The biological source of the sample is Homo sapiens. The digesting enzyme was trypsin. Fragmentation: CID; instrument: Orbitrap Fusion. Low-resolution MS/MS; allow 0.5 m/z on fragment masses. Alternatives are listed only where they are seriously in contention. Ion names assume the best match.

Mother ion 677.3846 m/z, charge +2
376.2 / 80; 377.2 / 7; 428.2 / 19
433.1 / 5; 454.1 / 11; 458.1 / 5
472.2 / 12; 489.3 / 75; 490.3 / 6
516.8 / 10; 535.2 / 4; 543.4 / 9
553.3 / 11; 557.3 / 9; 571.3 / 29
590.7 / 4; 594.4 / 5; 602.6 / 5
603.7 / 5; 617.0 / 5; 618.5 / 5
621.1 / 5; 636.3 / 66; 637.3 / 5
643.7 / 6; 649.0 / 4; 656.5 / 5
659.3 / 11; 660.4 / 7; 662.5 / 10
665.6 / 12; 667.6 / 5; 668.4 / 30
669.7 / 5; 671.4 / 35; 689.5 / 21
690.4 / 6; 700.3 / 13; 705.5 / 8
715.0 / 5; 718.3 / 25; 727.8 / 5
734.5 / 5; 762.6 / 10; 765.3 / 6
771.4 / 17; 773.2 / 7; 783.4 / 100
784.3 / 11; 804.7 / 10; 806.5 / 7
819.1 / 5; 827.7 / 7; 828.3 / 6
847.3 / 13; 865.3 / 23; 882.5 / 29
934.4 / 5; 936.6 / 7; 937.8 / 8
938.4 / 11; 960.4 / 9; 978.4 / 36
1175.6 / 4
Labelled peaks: 376.2 (y1) | 377.2 (y1 13C) | 454.1 (b5-H2O) | 472.2 (b5) | 489.3 (y2) | 490.3 (y2 13C) | 553.3 (b6-H2O) | 571.3 (b6) | 636.3 (y3) | 637.3 (y3 13C) | 668.4 (prec-H2O++) | 700.3 (b7-H2O) | 718.3 (b7) | 783.4 (y4) | 784.3 (y4 13C) | 847.3 (b8-H2O) | 865.3 (b8) | 882.5 (y5) | 960.4 (b9-H2O) | 978.4 (b9)
Assignment: LGDGEVFFLK[+229.1629] (99%)
Modifications: a TMT 6/10/11-plex tag on K10 | Elemental formula: C62[13C]4H101N12[15N]O17 | Theoretical neutral mass: 1352.7543 Da | Precursor error: +0.3 ppm | Share of listed intensity explained: 63% | Bond coverage: 5 of 9 | Source protein: Rho GTPase-activating protein 10 (ARHGAP10, A1A4S6) | Protein positions: 313-322 | Organism: Homo sapiens